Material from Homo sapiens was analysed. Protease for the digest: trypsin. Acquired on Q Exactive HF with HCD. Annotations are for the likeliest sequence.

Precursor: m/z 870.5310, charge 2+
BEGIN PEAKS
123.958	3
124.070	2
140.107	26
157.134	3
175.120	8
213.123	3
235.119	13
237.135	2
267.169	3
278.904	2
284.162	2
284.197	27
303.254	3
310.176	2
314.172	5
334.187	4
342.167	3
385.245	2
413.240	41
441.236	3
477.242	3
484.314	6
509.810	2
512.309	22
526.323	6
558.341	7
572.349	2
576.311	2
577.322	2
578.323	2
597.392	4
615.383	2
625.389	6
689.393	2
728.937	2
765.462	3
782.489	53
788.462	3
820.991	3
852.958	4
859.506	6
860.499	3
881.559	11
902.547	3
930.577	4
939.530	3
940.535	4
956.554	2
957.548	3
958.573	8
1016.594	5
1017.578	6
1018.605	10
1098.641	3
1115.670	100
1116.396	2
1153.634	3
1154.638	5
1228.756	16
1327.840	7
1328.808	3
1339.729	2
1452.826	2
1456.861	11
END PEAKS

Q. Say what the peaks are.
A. y1 (175.120), internal PH (235.119), internal HV (237.135), b2-NH3 (267.169), b2 (284.197), internal K(+56.03)E (314.172), internal PHV (334.187), a3 (385.245), b3 (413.240), a4 (484.314), y9(2+) (509.810), b4 (512.309), internal K(+56.03)EVL (526.323), y10(2+) (558.341), y5 (572.349), b5 (625.389), y13(2+) (728.937), y7-NH3 (765.462), y7 (782.489), y14(2+) (820.991), b7 (859.506), y8 (881.559), a8 (930.577), b8 (958.573), y10-NH3 (1098.641), y10 (1115.670), y11 (1228.756), y13 (1456.861)

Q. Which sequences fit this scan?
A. {"VK(+56.03)EVLPHVPLGVIQR": "90%"}